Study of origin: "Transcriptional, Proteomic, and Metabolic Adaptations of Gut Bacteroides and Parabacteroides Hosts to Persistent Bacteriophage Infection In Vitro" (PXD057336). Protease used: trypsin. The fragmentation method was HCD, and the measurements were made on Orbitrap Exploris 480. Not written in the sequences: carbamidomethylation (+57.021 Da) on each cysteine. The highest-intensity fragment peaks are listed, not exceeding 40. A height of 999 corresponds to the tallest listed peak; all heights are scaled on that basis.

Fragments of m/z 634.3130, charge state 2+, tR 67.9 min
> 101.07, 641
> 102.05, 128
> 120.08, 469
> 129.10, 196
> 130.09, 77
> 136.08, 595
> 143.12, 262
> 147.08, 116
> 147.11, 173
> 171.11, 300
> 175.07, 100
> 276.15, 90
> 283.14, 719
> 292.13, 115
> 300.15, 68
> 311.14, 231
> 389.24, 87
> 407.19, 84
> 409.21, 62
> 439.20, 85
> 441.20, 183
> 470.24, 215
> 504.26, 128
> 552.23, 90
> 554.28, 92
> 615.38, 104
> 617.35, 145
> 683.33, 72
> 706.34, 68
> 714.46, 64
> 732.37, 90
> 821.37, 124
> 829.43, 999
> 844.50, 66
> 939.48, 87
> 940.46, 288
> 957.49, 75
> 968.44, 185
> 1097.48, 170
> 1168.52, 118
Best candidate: FYQPDIDIEK
Reliability: confident
PTMs: none | Chemical formula: C59H86N12O19 | Calculated mass: 1266.6132 Da | Mass error: -1.4 ppm | Matched intensity: 75% | Cleavages seen: 8 of 9 | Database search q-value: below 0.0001 | Observed mass: 1266.611 Da | Order taken from the database: F1-Y2
Identified fragments: 101.07 = imm Q, 102.05 = imm E, 120.08 = imm F, 129.10 = y1-H2O+, 130.09 = y1-NH3+, 136.08 = imm Y, 147.11 = y1+, 276.15 = y2+, 283.14 = a2+, 292.13 = internal YQ, 311.14 = b2+, 389.24 = y3+, 439.20 = b3+, 441.20 = internal PDID, 470.24 = y8-H2O++, 504.26 = y4+, 554.28 = internal PDIDI, 617.35 = y5+, 683.33 = internal PDIDIE, 732.37 = y6+, 829.43 = y7+, 939.48 = y8-H2O+, 940.46 = y8-NH3+, 957.49 = y8+
Looks chimeric with: VAEFDDALMEK [z=2] - 171.11 = b2+, 300.15 = b3+, 407.19 = y3+, 706.34 = y6+, 821.37 = y7+, 968.44 = y8+, 1097.48 = y9+, 1168.52 = y10+